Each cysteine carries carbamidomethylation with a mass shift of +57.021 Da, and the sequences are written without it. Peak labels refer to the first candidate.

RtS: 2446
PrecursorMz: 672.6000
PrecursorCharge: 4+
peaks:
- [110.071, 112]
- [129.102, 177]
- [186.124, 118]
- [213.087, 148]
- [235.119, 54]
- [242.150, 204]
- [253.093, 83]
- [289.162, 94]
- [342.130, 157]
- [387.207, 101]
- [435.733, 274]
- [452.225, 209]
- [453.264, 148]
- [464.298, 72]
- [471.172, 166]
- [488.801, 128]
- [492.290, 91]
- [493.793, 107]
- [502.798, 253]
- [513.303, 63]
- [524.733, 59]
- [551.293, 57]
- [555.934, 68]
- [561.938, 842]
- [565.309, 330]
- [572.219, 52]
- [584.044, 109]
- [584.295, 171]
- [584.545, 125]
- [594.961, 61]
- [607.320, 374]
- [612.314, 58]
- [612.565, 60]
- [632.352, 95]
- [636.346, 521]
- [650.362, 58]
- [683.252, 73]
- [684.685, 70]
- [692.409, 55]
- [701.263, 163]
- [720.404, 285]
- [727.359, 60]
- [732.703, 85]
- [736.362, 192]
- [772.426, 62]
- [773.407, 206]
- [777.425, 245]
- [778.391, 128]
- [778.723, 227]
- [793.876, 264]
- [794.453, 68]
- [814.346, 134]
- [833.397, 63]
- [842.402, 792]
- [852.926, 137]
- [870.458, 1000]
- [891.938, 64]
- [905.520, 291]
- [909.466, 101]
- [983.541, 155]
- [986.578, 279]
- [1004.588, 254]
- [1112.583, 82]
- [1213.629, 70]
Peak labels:
imm. H 110.071
int(GK) 186.124
int(PD) 213.087
int(PH) 235.119
b3 242.150
int(HD) 253.093
y3 289.162
int(PDE) 342.130
y7++ 387.207
y8++ 435.733
y4 452.225
b9++ 453.264
a5 464.298
int(PDEE) 471.172
b5 492.290
b10-H2O++ 493.793
b10++ 502.798
y15+++ 561.938
y5 565.309
int(PDEET) 572.219
y16+++ 594.961
b6 607.320
y22++++ 612.314
y22++++ M+1 612.565
y6 636.346
b19+++ 684.685
a7 692.409
int(PDEETE) 701.263
b7 720.404
y13-H2O++ 727.359
y20+++ 732.703
y13++ 736.362
y7 773.407
b8 777.425
y21+++ 778.391
y21+++ M+1 778.723
y14++ 793.876
y15-H2O++ 833.397
y15++ 842.402
b16++ 852.926
y8 870.458
y16++ 891.938
b9 905.520
b17++ 909.466
y9 983.541
b10-H2O 986.578
b10 1004.588
y10 1112.583
y11 1213.629
ID: AGLLHDIGKVPDEETELPHALYGGR [99%]
Modifications: none
Formula: C119H187N33O38
Monoisotopic mass: 2686.3715 Da
Intensity explained: 87%
Bonds covered: 19 of 24
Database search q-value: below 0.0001
Source protein: Ribonuclease Y (rny, A0A2M8TSH2)
Location: 356-380
Order not shown by the fragments: A1-L3, G23-R25

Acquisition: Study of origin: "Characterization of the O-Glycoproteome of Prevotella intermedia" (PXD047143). Species: Prevotella intermedia ATCC 25611 = DSM 20706. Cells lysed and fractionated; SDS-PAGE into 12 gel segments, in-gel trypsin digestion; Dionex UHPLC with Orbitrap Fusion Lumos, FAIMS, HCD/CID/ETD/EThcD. Experimental condition: strain: ATCC 25611. Proteins were subjected to digestion with trypsin. Analysis was carried out on Orbitrap Fusion Lumos.